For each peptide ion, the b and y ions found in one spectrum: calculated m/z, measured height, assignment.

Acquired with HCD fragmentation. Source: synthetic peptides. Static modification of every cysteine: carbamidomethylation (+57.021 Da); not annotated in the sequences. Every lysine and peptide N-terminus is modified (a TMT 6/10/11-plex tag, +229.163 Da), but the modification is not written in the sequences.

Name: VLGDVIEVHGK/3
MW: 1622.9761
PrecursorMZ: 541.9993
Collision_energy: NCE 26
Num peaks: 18
285.682 96 y3++
335.216 46 y4++
376.276 11 y1
399.737 18 y5++
433.297 100 y2
456.279 7 y6++
505.813 29 y7++
570.356 75 y3
596.350 43 b9++
614.371 25 b4
624.861 7 b10++
648.380 4 y10++
669.424 18 y4
713.440 54 b5
798.467 11 y5
826.524 25 b6
955.566 64 b7
1054.635 46 b8

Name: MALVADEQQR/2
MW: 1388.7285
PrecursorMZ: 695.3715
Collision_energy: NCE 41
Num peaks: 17
175.119 76 y1
303.178 9 y2
361.211 67 b1
431.236 30 y3
432.248 90 b2
545.332 100 b3
560.279 85 y4
644.400 52 b4
675.306 8 y5
715.437 17 b5
746.343 14 y6
830.464 48 b6
845.411 14 y7
958.495 13 y8
959.507 13 b7
1029.532 18 y9
1087.566 3 b8

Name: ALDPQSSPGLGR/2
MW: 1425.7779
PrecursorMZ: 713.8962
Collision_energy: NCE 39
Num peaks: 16
175.119 17 y1
232.140 2 y2
301.207 23 b1
414.291 14 b2
499.299 11 y5
529.318 85 b3
586.331 3 y6
673.363 4 y7
754.430 4 b5
801.421 1 y8
841.462 3 b6
898.474 100 y9
928.494 4 b7
1013.501 3 y10
1082.568 2 b9
1126.585 2 y11

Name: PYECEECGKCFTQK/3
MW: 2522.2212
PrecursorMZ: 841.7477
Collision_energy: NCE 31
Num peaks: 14
376.276 100 y1
490.286 33 b2
605.382 33 y3
619.329 33 b3
743.899 67 y8++
806.381 100 b9++
808.420 67 y9++
912.481 33 y5
952.957 67 y11++
1010.454 33 b12++
1017.478 33 y12++
1037.445 33 b6
1074.484 33 b13++
1099.010 33 y13++

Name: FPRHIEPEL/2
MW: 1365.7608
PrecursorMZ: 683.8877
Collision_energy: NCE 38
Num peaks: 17
132.102 2 y1
261.145 7 y2
358.197 59 y3
377.239 48 b1
384.229 23 b4++
440.771 19 b5++
474.291 2 b2
505.293 100 b6++
553.819 17 b7++
618.340 43 b8++
630.393 12 b3
737.383 6 y6
767.451 5 b4
880.535 6 b5
893.484 3 y7
990.537 43 y8
1009.578 28 b6

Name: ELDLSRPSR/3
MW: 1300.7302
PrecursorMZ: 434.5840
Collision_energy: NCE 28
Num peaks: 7
175.119 4 y1
358.214 100 y6++
359.204 16 y3
472.274 9 b6++
564.317 4 b8++
587.324 42 b3
700.408 3 b4

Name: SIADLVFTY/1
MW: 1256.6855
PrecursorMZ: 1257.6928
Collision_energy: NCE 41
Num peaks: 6
317.202 22 b1
430.286 12 b2
501.323 9 b3
616.350 100 b4
729.434 12 b5
828.503 2 b6

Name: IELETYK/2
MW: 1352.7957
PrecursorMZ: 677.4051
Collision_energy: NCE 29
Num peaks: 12
343.254 88 b1
376.276 66 y1
472.297 94 b2
539.339 31 y2
585.381 49 b3
640.387 81 y3
714.424 77 b4
769.429 63 y4
815.471 29 b5
882.513 70 y5
978.535 19 b6
1011.556 100 y6

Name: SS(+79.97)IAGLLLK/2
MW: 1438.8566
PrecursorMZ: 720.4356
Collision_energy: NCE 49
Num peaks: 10
317.202 61 b1
376.276 100 y1
484.201 8 b2
489.360 52 y2
602.444 34 y3
668.322 4 b4
715.528 8 y4
725.343 5 b5
772.549 17 y5
843.586 15 y6

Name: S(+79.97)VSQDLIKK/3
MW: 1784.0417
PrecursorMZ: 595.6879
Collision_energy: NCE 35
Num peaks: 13
367.270 8 y2++
376.276 27 y1
397.169 16 b1
423.812 11 y3++
480.355 100 y4++
537.868 10 y5++
601.897 10 y6++
645.413 23 y7++
694.948 21 y8++
705.394 3 b8++
733.534 12 y2
826.355 13 b5
846.618 3 y3

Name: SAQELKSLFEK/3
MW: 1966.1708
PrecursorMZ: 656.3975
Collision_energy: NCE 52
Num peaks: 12
317.202 100 b1
376.276 67 y1
388.239 76 b2
505.318 25 y2
516.298 78 b3
601.861 6 b7++
645.341 94 b4
652.387 23 y3
658.403 2 b8++
758.425 25 b5
765.471 8 y4
852.503 14 y5